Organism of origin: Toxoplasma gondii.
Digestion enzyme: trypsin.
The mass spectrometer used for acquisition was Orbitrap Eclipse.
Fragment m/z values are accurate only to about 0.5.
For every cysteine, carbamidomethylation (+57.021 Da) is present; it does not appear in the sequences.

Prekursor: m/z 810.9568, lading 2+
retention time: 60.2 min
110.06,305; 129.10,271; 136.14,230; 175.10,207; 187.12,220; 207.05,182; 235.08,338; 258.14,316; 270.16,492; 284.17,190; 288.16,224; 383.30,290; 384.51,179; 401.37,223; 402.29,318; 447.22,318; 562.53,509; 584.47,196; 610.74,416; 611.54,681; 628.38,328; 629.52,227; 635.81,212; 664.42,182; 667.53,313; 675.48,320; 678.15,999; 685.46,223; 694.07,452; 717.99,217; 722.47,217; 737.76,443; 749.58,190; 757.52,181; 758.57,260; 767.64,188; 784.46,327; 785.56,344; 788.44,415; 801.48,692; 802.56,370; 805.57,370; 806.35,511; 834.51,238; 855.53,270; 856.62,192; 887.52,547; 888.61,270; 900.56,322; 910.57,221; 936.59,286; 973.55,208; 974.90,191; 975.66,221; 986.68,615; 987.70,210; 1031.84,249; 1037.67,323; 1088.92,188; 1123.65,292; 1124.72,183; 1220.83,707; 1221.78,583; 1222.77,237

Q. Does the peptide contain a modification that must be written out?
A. Negative.

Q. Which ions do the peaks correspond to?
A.
| m/z | ion |
|---|---|
| 110.06 | immonium H |
| 175.10 | y1 |
| 187.12 | b2 |
| 270.16 | b3-H2O |
| 288.16 | b3 |
| 383.30 | b4-H2O |
| 401.37 | b4 |
| 447.22 | y4 |
| 562.53 | y5 or y10^2 |
| 667.53 | y12^2 |
| 675.48 | y6 |
| 717.99 | y13^2 |
| 788.44 | y7 |
| 887.52 | y8 |
| 888.61 | y8+i |
| 986.68 | y9 |
| 987.70 | y9+i |
| 1123.65 | y10 |
| 1124.72 | y10+i |
| 1220.83 | y11 |
| 1221.78 | y11+i |

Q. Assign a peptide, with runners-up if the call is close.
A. {"VSTLPHVVLLDSNAR": "very strong, 99%"}